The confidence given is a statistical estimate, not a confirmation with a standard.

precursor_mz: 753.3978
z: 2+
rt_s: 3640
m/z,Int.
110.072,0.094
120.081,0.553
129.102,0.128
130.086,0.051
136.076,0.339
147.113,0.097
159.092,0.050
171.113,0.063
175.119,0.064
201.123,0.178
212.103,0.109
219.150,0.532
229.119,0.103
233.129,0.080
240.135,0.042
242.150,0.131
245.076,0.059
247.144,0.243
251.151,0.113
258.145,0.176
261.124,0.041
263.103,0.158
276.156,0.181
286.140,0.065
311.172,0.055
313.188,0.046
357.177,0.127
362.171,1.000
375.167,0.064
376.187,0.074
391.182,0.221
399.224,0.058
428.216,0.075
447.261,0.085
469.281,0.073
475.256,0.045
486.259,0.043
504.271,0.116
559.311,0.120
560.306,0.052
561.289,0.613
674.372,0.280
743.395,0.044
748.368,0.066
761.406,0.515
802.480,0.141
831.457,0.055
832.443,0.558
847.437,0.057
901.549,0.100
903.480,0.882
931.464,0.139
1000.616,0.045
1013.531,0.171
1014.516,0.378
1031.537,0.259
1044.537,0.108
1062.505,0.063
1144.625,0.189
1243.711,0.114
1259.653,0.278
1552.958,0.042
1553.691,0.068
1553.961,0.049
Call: VFDLQAASIGLN(+0.98)EK
Reliability: 0.99
Modifications: deamidation on N12
Calculated monoisotopic mass: 1504.7773 Da
Error: +2.5 ppm
Matched intensity: 79%
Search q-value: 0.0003
Source protein: Pyridine nucleotide-disulfide oxidoreductase (FUT82_17000, A0A0B7GSM5)
Neutral mass: 1504.781 Da
Residues the ladder does not order: V1-F2
Fragment ions: y1 +K 147.113; y2 +E 276.156; y3 +N(+0.98) 391.182; y4 +L 504.271; y5 +G 561.289; y6 +I 674.372; y7 +S 761.406; y8 +A 832.443; y9 +A 903.480; y10 +Q 1031.537; y11 +L 1144.625; y12 +D 1259.653; b2 +VF 247.144; b3 +D 362.171; b4 +L 475.256; y1-H2O 129.102; y1-NH3 130.086; y2-H2O 258.145; y4-H2O 486.259; y7-H2O 743.395; y10-H2O 1013.531; y10-NH3 1014.516; a2 219.150; a4 447.261; IG internal 171.113; SI internal 201.123; DL internal 229.119; LQ internal 242.150; N(+0.98)E internal 245.076; FD internal 263.103; GLN(+0.98) internal 286.140; LQA internal 313.188; DLQ internal 357.177; FDL internal 376.187; IGLN(+0.98) internal 399.224; DLQA internal 428.216; imm(F) 120.081

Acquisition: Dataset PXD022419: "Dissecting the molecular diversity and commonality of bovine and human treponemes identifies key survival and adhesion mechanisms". Digested with trypsin. Instrument of acquisition: Q Exactive.